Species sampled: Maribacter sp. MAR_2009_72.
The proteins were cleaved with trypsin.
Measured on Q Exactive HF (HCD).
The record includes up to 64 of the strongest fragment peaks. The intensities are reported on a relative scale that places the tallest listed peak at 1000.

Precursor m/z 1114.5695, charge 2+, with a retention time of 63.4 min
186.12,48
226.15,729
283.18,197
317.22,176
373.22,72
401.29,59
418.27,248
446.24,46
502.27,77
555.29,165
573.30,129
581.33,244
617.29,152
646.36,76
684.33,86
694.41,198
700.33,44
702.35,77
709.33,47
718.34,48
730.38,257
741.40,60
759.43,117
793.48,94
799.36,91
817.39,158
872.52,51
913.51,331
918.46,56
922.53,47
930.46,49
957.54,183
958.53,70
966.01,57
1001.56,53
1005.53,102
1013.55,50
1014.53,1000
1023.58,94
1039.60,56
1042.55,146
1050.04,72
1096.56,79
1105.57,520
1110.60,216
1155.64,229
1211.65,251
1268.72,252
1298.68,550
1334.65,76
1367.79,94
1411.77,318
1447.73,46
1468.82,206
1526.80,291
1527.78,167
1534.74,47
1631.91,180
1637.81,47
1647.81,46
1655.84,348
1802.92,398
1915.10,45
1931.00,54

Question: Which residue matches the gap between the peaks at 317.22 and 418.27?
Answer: The residue matching the gap of 101.05 is threonine (T), residue mass 101.05.

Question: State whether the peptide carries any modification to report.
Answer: Modifications to report: none.

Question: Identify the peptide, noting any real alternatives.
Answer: EAPKFEDLSTSTEVLYTGIK (confidence 99%)

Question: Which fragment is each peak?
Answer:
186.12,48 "?"
226.15,729 "int(PK)"
283.18,197 "?"
317.22,176 "y_3+"
373.22,72 "int(PKF)"
401.29,59 "?"
418.27,248 "y_4+"
446.24,46 "?"
502.27,77 "int(PKFE)"
555.29,165 "b_5-H2O+"
573.30,129 "b_5+"
581.33,244 "y_5+"
617.29,152 "int(PKFED)"
646.36,76 "?"
684.33,86 "b_6-H2O+"
694.41,198 "y_6+"
700.33,44 "?"
702.35,77 "b_6+"
709.33,47 "b_13-H2O++"
718.34,48 "b_13++"
730.38,257 "int(PKFEDL)"
741.40,60 "?"
759.43,117 "?"
793.48,94 "y_7+"
799.36,91 "b_7-H2O+"
817.39,158 "?"
872.52,51 "?"
913.51,331 "?"
918.46,56 "?"
922.53,47 "y_8+"
930.46,49 "b_8+"
957.54,183 "?"
958.53,70 "?"
966.01,57 "y_17++"
1001.56,53 "?"
1005.53,102 "y_18-H2O++"
1013.55,50 "?"
1014.53,1000 "y_18++"
1023.58,94 "y_9+"
1039.60,56 "?"
1042.55,146 "?"
1050.04,72 "y_19++"
1096.56,79 "?"
1105.57,520 "prec-H2O++"
1110.60,216 "y_10+"
1155.64,229 "?"
1211.65,251 "y_11+"
1268.72,252 "?"
1298.68,550 "y_12+"
1334.65,76 "?"
1367.79,94 "?"
1411.77,318 "y_13+"
1447.73,46 "?"
1468.82,206 "?"
1526.80,291 "y_14+"
1527.78,167 "?"
1534.74,47 "b_14+"
1631.91,180 "?"
1637.81,47 "y_15-H2O+"
1647.81,46 "b_15+"
1655.84,348 "y_15+"
1802.92,398 "y_16+"
1915.10,45 "?"
1931.00,54 "y_17+"
Apparently also in the isolation window: AIEPGKYTVILEPAASADLLR, 2+, precursor 1114.12. Ions: y_3+ 401.29, y_9+ 913.51, y_10+ 1042.55, y_11+ 1155.64, y_12+ 1268.72, y_13+ 1367.79, y_15+ 1631.91